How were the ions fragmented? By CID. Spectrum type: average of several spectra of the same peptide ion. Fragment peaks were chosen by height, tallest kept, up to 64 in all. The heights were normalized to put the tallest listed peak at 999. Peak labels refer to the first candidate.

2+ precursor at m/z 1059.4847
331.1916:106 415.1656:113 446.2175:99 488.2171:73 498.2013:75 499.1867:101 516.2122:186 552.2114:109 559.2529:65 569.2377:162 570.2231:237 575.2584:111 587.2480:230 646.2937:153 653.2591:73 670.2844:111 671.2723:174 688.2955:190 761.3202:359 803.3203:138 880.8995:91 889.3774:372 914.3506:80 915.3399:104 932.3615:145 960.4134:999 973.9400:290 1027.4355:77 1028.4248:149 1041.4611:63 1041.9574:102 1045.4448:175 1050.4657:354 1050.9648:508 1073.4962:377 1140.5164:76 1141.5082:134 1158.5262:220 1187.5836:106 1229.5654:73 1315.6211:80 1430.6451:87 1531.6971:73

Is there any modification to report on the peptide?
No.

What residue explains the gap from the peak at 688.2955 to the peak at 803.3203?
The distance between the peaks is 115.0248, which fits the residue mass of aspartate (D), 115.0269.

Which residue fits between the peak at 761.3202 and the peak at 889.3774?
Gap: 128.0572 | Match: glutamine (Q) | Residue mass: 128.0586

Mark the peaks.
331.1916  y3
415.1656  b4
446.2175  y4
488.2171  a5
498.2013  b5-H2O
499.1867  b5-NH3
516.2122  b5
559.2529  a6
569.2377  b6-H2O
570.2231  b6-NH3
575.2584  y5
587.2480  b6
646.2937  y6
670.2844  b7-H2O
671.2723  b7-NH3
688.2955  b7
761.3202  y7
803.3203  b8
880.8995  y17++
889.3774  y8
914.3506  b9-H2O
915.3399  b9-NH3
932.3615  b9
960.4134  y9
973.9400  y18++
1027.4355  b10-H2O
1028.4248  b10-NH3
1045.4448  b10
1050.4657  p-H2O++
1050.9648  p-NH3++
1073.4962  y10
1140.5164  b11-H2O
1141.5082  b11-NH3
1158.5262  b11
1229.5654  b12
1315.6211  y12
1430.6451  y13
1531.6971  y14

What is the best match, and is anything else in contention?
GNWGTATDELIAQDAEDSPK [0.99]

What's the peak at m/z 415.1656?
m/z 415.1656 is assigned as b4, that is, the first 4 residues (GNWG), charge 1+.

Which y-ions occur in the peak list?
y3, y4, y5, y6, y7, y8, y9, y10, y12, y13, y14, y17 and y18.